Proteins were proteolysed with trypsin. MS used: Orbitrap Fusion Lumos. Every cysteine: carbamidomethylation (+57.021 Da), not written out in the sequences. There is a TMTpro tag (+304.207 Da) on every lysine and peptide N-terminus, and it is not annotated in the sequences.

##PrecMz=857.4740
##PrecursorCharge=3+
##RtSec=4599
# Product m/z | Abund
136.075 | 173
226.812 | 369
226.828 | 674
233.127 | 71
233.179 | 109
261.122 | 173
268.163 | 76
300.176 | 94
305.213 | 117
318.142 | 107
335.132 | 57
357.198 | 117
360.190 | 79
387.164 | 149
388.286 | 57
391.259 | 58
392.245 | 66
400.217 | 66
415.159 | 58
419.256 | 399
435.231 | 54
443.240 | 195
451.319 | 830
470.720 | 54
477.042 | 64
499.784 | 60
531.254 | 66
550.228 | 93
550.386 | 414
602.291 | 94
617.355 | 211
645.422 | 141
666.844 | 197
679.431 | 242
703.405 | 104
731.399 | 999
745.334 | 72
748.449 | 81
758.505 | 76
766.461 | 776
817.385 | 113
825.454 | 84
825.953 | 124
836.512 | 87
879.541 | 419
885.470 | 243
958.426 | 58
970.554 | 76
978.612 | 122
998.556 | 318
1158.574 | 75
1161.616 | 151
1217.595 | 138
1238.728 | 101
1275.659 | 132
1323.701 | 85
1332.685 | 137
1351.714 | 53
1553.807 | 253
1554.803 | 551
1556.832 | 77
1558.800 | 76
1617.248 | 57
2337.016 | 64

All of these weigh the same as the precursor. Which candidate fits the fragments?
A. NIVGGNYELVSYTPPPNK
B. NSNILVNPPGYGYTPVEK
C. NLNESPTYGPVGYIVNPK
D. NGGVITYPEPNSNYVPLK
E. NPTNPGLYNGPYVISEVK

Which one? E, NPTNPGLYNGPYVISEVK.

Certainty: 90%
Competing matches: NPTNPGLYNGPYVITDVK (5%)
Peak identities for the leading candidate: y1 +K (451.32) | y2 +V (550.39) | y3 +E (679.43) | y4 +S (766.46) | y5 +I (879.54) | y6 +V (978.61) | y8 +PY (1238.73) | b1 +N (419.26) | b3 +PT (617.36) | b4 +N (731.40) | b6 +PG (885.47) | b7 +L (998.56) | b8 +Y (1161.62) | b9 +N (1275.66) | b10 +G (1332.69) | y4-H2O (748.45) | a1 (391.26) | a4 (703.41) | PY-CO internal (233.13) | PY internal (261.12) | PGL internal (268.16) | GPY internal (318.14) | YNG internal (335.13) | PYV internal (360.19) | PGLYNG internal (602.29) | Y immonium (136.08) | tag ion (305.21)